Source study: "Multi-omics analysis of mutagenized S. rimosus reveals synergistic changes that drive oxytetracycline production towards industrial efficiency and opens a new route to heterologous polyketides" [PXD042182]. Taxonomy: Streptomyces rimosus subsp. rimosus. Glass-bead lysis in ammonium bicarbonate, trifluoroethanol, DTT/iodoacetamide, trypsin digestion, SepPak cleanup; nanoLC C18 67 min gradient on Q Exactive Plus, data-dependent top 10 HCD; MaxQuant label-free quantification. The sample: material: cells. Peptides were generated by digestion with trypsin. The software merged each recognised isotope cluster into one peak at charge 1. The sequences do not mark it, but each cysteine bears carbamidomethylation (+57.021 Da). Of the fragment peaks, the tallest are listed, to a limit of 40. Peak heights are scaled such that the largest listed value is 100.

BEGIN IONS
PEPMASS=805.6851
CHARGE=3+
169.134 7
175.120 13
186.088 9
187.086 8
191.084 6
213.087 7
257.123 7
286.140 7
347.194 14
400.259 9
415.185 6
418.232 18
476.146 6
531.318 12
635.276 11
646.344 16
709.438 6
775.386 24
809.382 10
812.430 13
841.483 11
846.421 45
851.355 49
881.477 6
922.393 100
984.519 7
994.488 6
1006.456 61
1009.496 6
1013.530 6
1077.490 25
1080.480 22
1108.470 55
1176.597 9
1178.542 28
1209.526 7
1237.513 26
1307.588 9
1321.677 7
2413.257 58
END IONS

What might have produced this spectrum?
TDRFDTDAWETACAEDLAAEK [0.99]

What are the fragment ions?
347.194 = y3 | 418.232 = y4 | 476.146 = internal CAED | 531.318 = y5 | 635.276 = b5 | 646.344 = y6 | 775.386 = y7 | 846.421 = y8 | 851.355 = b7 | 922.393 = b8 | 1006.456 = y9 | 1077.490 = y10 | 1080.480 = a9 | 1108.470 = b9 | 1178.542 = y11 | 1209.526 = a10 | 1237.513 = b10 | 1307.588 = y12

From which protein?
DUF5304 domain-containing protein (SRIMR7_30370, A0ABY3ZAA6), residues 12 to 32.

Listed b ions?
b5, b7, b8, b9 and b10.

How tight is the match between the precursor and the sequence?
theoretical_mz=805.6850; error=+0.1 ppm.